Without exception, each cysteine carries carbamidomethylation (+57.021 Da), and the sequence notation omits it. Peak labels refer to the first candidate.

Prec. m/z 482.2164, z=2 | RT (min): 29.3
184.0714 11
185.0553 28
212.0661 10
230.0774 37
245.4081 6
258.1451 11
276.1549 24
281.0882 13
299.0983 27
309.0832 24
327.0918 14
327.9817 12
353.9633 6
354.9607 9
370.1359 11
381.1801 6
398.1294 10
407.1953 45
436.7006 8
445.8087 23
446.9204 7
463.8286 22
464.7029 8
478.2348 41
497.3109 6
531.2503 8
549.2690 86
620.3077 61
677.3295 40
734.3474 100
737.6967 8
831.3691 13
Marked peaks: 276.15 = y2; 407.20 = y3; 478.23 = y4; 549.27 = y5; 620.31 = y6; 677.33 = y7; 734.35 = y8; 230.08 = b2; 258.15 = y2-H2O; 831.37 = y9-H2O; 212.07 = b2-H2O; 327.09 = b4-NH3; 398.13 = b5-NH3
Sequence: NN[Deamidated]GGAAAMEK [strong, 85%] / N[Deamidated]NGGAAAMEK [very weak, 15%]
The site of the modification is ambiguous.
PTMs: deamidation on N2
Calculated monoisotopic mass: 962.4127 Da
Mass error: +5.7 ppm
Explained intensity: 67%
Source protein: Phosphoserine aminotransferase (PSAT1, Q9Y617)
Protein's organism: Homo sapiens
Neutral mass: 962.418 Da

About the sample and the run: The sample was prepared from Homo sapiens. Recorded for this sample: run type: fraction series; material: cell lysate tryptic digest; method: 2D SCX-RP UHPLC-MS/MS, long gradients; fraction: SCX 5 mM salt step. For digestion, trypsin was used. Fragmented by HCD.